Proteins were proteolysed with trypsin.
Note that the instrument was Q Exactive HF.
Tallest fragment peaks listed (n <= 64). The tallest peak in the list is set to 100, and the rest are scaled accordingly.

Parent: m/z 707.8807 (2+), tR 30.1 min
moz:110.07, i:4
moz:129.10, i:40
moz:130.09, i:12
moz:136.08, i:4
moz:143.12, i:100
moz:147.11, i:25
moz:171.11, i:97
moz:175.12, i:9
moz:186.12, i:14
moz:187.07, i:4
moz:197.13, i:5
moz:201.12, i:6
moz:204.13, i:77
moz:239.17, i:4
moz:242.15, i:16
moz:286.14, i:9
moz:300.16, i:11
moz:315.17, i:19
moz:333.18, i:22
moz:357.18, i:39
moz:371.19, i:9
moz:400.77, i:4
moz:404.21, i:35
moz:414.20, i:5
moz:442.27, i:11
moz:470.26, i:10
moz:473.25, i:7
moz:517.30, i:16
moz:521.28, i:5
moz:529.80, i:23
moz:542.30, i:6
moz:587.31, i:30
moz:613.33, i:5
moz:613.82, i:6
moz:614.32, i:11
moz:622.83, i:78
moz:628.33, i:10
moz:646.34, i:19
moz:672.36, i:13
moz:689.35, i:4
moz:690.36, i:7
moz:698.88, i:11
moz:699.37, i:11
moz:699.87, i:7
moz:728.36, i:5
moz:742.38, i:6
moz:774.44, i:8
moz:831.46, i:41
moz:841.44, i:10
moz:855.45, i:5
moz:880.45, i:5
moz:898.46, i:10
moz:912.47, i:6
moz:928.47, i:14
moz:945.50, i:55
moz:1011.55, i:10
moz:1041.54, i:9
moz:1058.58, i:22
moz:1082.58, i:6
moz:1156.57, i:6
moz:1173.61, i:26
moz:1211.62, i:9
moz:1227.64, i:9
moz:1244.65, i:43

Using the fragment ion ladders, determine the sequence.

With a charge of 2+, the precursor at m/z 707.8807 amounts to 1413.747 Da as a neutral molecule.

y-ion series, C-terminus onward, starting at 19.018 (water plus a proton):
y1 147.11: +128.09 = K
y2 204.13: +57.02 = G
y3 333.18: +129.05 = E
y4 404.21: +71.03 = A
y5 517.30: +113.09 = L/I
y6 646.34: +129.04 = E
y7 774.44: +128.10 = K
y8 831.46: +57.02 = G
y9 945.50: +114.04 = N
y10 1058.58: +113.08 = L/I
y11 1173.61: +115.03 = D
y12 1244.65: +71.04 = A
MH+ minus the last y ion: 170.10 = tentatively A + V, or G + L/I, order unknown

b-ion series, N-terminus onward, starting at 1.007 (a proton):
b2 171.11: +170.10 = tentatively A + V, or G + L/I, order unknown
b3 242.15: +71.04 = A
b4 357.18: +115.03 = D
b5 470.26: +113.08 = L/I
b ion 898.46: +428.20 = a gap that this step does not resolve
b ion 1011.55: +113.09 = L/I
b ion 1082.58: +71.03 = A
b ion 1211.62: +129.04 = E
From the final b ion to the full peptide (MH+, water subtracted): 185.12 = tentatively G + K, order unknown

Reading, N- to C-terminus: <170.10>ADLNGKELAEGK (unresolved stretches are given as masses). Any L could be I.

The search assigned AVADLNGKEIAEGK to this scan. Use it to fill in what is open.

- AV: calculated 170.106, observed 170.10
Whole peptide: calculated 1413.746 Da, measured 1413.747.

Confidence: 99%
Annotated peaks: 143.12 is a2 | 171.11 is b2 | 622.83 is y12++ | 204.13 is y2 | 945.50 is y9 | 1244.65 is y12 | 831.46 is y8 | 129.10 is y1-H2O | 357.18 is b4 | 404.21 is y4 | 587.31 is y11++ | 1173.61 is y11 | 147.11 is y1 | 529.80 is y10++ | 1058.58 is y10 | 333.18 is y3 | 646.34 is y6 | 315.17 is y3-H2O | 517.30 is y5 | 242.15 is b3 | 928.47 is y9-NH3 | 186.12 is y2-H2O | 672.36 is y13++ | 130.09 is y1-NH3 | 614.32 is y12-NH3++ | 300.16 is int ADL | 698.88 is precursor-H2O++ | 442.27 is a5 | 898.46 is b9 | 1011.55 is b10 | 470.26 is b5 | 628.33 is y6-H2O | 1211.62 is b12 | 371.19 is int IAEG | 286.14 is int VAD | 774.44 is y7 | 473.25 is y9++ | 613.82 is y12-H2O++ | 1082.58 is b11 | 1156.57 is y11-NH3 | 521.28 is y10-NH3++ | 414.20 is int ADLN | 880.45 is b9-H2O | 187.07 is int AD